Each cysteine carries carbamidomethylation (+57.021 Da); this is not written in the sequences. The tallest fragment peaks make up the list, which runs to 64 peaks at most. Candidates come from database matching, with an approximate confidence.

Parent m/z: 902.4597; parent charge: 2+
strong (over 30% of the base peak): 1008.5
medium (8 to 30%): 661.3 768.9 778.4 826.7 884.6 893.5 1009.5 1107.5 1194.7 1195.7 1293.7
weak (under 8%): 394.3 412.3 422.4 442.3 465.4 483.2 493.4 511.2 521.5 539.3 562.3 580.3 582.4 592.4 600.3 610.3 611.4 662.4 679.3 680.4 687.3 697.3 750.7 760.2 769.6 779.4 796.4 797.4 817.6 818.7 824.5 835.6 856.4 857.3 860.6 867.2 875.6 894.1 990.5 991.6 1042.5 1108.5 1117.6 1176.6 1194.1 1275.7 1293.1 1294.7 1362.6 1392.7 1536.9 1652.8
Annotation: 442.3: y4, 493.4: b6-H2O, 511.2: b6, 582.4: a7, 592.4: b7-H2O, 600.3: y6, 610.3: b7, 611.4: b7 13C, 679.3: b8-H2O, 680.4: b8-H2O 13C, 687.3: y7, 697.3: b8, 768.9: y16(2+) or b17(2+), 778.4: b9-H2O, 796.4: b9, 797.4: b9 13C, 826.7: b18(2+), 990.5: y10-H2O, 991.6: y10-H2O 13C, 1008.5: y10, 1009.5: y10 13C, 1107.5: y11, 1108.5: y11 13C, 1117.6: b12, 1176.6: y12-H2O, 1194.7: y12, 1195.7: y12 13C, 1293.7: y13, 1294.7: y13 13C, 1392.7: y14
Peptide matches:
  APVGSVVSVPSHSSASSDK(+6.02)	0.99
Elemental formula: C69[13C]6H124N22O29; Mass error: -3.2 ppm; Bonds covered: 9 of 18; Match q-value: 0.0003; Protein's organism: Mus musculus; Stretches of unproven order: A1-S5, P10-H12, S14-A15, S16-D18

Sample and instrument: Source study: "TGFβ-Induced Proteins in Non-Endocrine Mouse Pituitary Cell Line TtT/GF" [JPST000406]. Organism: Mus musculus. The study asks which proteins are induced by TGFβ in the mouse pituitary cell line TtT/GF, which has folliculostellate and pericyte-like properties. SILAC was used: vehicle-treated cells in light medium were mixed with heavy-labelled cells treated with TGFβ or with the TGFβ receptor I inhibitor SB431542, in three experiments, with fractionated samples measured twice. Sample details: strain: TtT/GF; material: cultured cells; silac mix: vehicle (light) and TGFβ (heavy); fraction: fraction 16. The sample was digested using trypsin. Data were collected on LTQ Orbitrap. Fragment m/z values are accurate only to about 0.5.